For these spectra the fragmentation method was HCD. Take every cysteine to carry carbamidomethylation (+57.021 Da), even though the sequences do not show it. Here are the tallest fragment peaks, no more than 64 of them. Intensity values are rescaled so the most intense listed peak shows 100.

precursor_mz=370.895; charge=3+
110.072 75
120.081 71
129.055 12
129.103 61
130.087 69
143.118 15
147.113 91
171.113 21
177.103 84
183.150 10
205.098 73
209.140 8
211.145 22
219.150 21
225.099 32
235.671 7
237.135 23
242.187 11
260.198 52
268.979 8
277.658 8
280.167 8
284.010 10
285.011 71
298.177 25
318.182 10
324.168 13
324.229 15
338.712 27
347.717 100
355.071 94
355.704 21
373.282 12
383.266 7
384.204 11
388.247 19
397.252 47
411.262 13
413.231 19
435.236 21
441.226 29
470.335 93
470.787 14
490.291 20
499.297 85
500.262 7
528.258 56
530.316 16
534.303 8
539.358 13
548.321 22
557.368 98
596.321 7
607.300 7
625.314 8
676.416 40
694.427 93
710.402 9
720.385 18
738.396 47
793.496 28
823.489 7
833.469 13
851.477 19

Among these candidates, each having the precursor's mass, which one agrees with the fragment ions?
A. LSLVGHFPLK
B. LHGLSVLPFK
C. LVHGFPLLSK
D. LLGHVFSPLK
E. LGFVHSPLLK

LGFVHSPLLK, option E. Number of matched b and y ions: 4 for A, 2 for B, 4 for C, 4 for D and 17 for E.

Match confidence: confident
Explained peaks: 147.11: y(1), 260.20: y(2), 373.28: y(3), 470.34: y(4), 235.67: y(4)^2, 557.37: y(5), 694.43: y(6), 347.72: y(6)^2, 793.50: y(7), 397.25: y(7)^2, 470.79: y(8)^2, 499.30: y(9)^2, 171.11: b(2), 318.18: b(3), 277.66: b(5)^2, 738.40: b(7), 851.48: b(8), 129.10: y(1)-18, 130.09: y(1)-17, 242.19: y(2)-18, 539.36: y(5)-18, 676.42: y(6)-18, 338.71: y(6)-18^2, 388.25: y(7)-18^2, 490.29: y(9)-18^2, 720.39: b(7)-18, 833.47: b(8)-18, 143.12: a(2), 710.40: a(7), 823.49: a(8), 177.10: int. GF-28, 183.15: int. PL-28, 205.10: int. GF, 209.14: int. VH-28, 211.15: int. PL, 225.10: int. HS, 237.14: int. VH, 280.17: int. SPL-18, 298.18: int. SPL, 324.17: int. VHS, 324.23: int. PLL, 384.20: int. FVH, 411.26: int. SPLL, 435.24: int. HSPL, 441.23: int. GFVH, 110.07: H immonium, 120.08: F immonium